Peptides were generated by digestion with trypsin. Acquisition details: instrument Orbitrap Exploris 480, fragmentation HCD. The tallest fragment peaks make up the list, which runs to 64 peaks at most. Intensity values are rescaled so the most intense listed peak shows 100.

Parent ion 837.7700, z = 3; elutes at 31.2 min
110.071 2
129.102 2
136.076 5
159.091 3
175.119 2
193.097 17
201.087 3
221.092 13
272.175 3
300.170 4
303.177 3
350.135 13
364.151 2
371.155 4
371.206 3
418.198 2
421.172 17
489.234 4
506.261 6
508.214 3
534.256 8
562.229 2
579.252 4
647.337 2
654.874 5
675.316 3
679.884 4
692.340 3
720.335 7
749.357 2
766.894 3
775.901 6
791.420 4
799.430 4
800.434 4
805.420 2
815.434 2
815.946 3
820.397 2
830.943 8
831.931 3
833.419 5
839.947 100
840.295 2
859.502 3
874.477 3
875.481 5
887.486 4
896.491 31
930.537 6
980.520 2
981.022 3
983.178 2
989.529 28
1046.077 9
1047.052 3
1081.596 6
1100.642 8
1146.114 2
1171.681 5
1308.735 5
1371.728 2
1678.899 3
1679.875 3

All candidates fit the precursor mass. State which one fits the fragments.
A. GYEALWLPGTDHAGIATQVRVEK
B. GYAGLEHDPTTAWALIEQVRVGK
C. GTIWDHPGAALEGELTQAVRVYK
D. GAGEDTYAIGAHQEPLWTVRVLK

A; GYEALWLPGTDHAGIATQVRVEK. The number of matched b and y ions is 20 for A, 2 for B, 0 for C and 0 for D.

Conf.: near certain, 99%
Ion assignments:
110.071,H immonium
129.102,y1-H2O
136.076,Y immonium
159.091,W immonium
193.097,a2
201.087,int. EA
221.092,b2
272.175,int. LW-CO
300.170,int. LW
350.135,b3
364.151,int. YEA
371.155,int. PGTD
371.206,int. ALW
421.172,b4
506.261,a5
508.214,int. PGTDH
534.256,b5
579.252,int. PGTDHA
654.874,y12²⁺
692.340,a6
720.335,b6
791.420,y15²⁺
805.420,a7
830.943,y16-H2O²⁺
833.419,b7
839.947,y16²⁺
859.502,y7
887.486,y17-H2O²⁺
896.491,y17²⁺
930.537,y8
980.520,y18-H2O²⁺
981.022,y18-NH3²⁺
989.529,y18²⁺
1046.077,y19²⁺
1081.596,y20²⁺
1100.642,y10
1146.114,y21²⁺
1171.681,y11
1308.735,y12
1678.899,y16